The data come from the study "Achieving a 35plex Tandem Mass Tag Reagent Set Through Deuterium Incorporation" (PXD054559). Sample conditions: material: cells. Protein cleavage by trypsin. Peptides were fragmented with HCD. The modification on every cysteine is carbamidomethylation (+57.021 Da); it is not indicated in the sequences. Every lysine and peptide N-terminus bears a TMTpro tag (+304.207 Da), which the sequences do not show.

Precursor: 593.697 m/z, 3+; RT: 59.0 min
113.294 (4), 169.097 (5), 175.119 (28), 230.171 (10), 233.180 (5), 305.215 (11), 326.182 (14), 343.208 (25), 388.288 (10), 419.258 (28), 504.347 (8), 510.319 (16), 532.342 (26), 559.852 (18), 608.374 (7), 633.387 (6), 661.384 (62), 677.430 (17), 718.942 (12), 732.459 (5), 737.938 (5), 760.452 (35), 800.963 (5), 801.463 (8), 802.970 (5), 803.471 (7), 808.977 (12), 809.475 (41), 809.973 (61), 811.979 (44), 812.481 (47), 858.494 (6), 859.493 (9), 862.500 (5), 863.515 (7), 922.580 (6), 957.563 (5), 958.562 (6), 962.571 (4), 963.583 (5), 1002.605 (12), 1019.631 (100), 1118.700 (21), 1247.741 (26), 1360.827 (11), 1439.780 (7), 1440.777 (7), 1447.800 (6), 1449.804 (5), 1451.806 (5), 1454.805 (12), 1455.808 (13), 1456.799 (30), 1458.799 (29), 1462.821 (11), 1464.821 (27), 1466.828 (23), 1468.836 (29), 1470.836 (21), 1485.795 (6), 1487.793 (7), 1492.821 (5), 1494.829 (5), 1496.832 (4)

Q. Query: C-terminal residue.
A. Arginine, symbol R.

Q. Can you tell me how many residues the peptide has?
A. The peptide is 10 residues long.

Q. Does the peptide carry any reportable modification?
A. No modifications to list.

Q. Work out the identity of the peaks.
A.
y1: 175.119
y3: 343.208
y5: 922.580
y6: 1019.631
y6^2: 510.319
y7: 1118.700
y7^2: 559.852
y8: 1247.741
y9: 1360.827
b1: 419.258
b2: 532.342
b3: 661.384
b4: 760.452
b7^2: 718.942
y3-17: 326.182
y6-17: 1002.605
a2: 504.347
a3: 633.387
a4: 732.459
int(PA): 169.097
int(PFK): 677.430
whole tag: 305.215

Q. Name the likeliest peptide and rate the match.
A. NIEVPFKPAR
Confidence: 99%